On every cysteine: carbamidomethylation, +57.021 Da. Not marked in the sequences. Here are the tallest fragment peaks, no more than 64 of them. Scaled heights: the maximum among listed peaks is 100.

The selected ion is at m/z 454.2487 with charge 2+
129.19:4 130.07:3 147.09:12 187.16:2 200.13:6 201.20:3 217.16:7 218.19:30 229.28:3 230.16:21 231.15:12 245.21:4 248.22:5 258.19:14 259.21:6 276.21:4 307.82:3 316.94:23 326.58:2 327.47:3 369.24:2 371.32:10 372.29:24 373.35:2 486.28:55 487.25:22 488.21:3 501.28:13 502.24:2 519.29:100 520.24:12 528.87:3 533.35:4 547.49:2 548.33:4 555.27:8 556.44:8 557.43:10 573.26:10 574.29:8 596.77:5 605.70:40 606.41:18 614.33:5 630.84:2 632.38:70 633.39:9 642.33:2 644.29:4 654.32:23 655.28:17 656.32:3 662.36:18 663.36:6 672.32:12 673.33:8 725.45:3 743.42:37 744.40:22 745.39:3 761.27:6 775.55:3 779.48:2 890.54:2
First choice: QFLDSVAK
Conf.: 99%
Could also be: none in contention
Molecular formula: C41H66N10O13; Theoretical neutral mass: 906.4811 Da; Mass error: +1.9 ppm; Explained intensity: 60%; Cleavages seen: 5 of 7; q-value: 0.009; Precursor neutral mass: 906.483 Da
Ions assigned: y1 at 147.09, y2 at 218.19, y5 at 519.29, y6 at 632.38, y6++ at 316.94, y7 at 779.48, b2 at 276.21, y1-H2O at 129.19, y2-H2O at 200.13, y5-H2O at 501.28, y6-H2O at 614.33, b2-H2O at 258.19, b3-H2O at 371.32, b3-NH3 at 372.29, b4-H2O at 486.28, b5-H2O at 573.26, b6-H2O at 672.32, b7-H2O at 743.42, a2 at 248.22, a6 at 662.36, b3-NH3 iso1 at 373.35, y5 iso1 at 520.24, y6 iso1 at 633.39

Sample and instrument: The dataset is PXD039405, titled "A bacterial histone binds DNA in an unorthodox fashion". Sample conditions: organism: Bdellovibrio bacteriovorus; material: cells; extract: sucrose gradient top fraction (soluble cytosolic proteins); method: LTQ Orbitrap Velos, CID, 120 min stepped gradient. The sample was digested using trypsin. The fragmentation method was CID. Expect fragment mass errors of up to 0.5 m/z.